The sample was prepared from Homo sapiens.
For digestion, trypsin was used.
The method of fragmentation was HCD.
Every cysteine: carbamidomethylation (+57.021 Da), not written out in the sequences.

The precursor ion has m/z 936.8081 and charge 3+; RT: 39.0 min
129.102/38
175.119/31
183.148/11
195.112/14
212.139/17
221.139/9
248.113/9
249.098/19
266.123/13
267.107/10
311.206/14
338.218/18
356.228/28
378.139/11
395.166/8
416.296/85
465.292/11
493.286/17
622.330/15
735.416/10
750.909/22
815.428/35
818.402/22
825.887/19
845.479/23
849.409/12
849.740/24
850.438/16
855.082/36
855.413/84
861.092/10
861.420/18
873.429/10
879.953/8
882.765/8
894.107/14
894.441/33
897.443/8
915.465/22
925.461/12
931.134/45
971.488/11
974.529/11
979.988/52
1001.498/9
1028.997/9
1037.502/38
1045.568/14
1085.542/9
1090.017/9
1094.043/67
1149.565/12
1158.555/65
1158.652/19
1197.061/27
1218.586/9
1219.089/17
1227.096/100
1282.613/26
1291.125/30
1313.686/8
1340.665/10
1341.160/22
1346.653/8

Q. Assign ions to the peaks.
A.
175.119  y1
249.098  internal HE-18
266.123  internal QH
267.107  internal HE
338.218  b3-18
356.228  b3
395.166  internal QHE
416.296  y3
465.292  a4
493.286  b4
622.330  b5
735.416  b6
750.909  y13(2+)
815.428  y14(2+)
818.402  y21(3+)
825.887  b14(2+)
845.479  y7
850.438  b7
873.429  b15-18(2+)
879.953  y15(2+)
894.107  y23(3+)
894.441  y23(3+) isotope
915.465  y16(2+)
931.134  prec-17(3+)
971.488  y17-17(2+)
974.529  y8
979.988  y17(2+)
1028.997  y18-17(2+)
1037.502  y18(2+)
1045.568  y9
1085.542  y19-17(2+)
1090.017  b19(2+)
1094.043  y19(2+)
1149.565  y20-18(2+)
1158.555  y20(2+)
1158.652  y10
1197.061  b21(2+)
1218.586  y21-17(2+)
1219.089  y21-17(2+) isotope
1227.096  y21(2+)
1282.613  y22-17(2+)
1291.125  y22(2+)
1340.665  y23(2+)
1341.160  y23(2+) isotope

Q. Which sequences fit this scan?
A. KVQHELDEAEERADIAESQVN[+0.9840]KLR, 0.95